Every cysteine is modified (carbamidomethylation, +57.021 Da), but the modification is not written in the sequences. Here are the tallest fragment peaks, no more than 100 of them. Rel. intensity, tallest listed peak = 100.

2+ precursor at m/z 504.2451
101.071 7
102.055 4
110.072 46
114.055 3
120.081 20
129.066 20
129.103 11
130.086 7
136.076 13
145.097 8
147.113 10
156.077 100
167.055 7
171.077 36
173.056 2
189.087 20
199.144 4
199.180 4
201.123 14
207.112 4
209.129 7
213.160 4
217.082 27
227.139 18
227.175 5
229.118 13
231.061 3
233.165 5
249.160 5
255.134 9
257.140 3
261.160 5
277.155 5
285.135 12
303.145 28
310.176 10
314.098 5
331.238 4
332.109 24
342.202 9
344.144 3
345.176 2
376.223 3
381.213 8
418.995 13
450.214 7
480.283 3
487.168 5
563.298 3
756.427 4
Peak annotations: 156.077 [y1 +H], 303.145 [y2 +F], 450.214 [y3 +F], 563.298 [y4 +I], 217.082 [b2 +TD], 332.109 [b3 +D], 285.135 [y2-H2O], 314.098 [b3-H2O], 189.087 [a2], 199.180 [int(II-CO)], 201.123 [int(DI-CO)], 227.175 [int(II)], 229.118 [int(DI)], 231.061 [int(DD)], 233.165 [int(IF-CO)], 261.160 [int(IF)], 342.202 [int(DII)], 344.144 [int(DDI)], 110.072 [imm. H], 120.081 [imm. F]
Call: TDDIIFFH - firm, 99%
Mods: none | Error: -0.3 ppm | Backbone bonds with an ion: 6 of 7 | Source protein: Odorant-binding protein (Obp1f, P08937) | Location: 110-117 | Species: Rattus norvegicus | Precursor neutral mass: 1006.476 Da | Specificity: one end was not made by the enzyme

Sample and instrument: The origin of the sample is Rattus norvegicus. Sample details: method: nanoLC-MS/MS, data-dependent acquisition, label-free. The proteins had been digested by trypsin.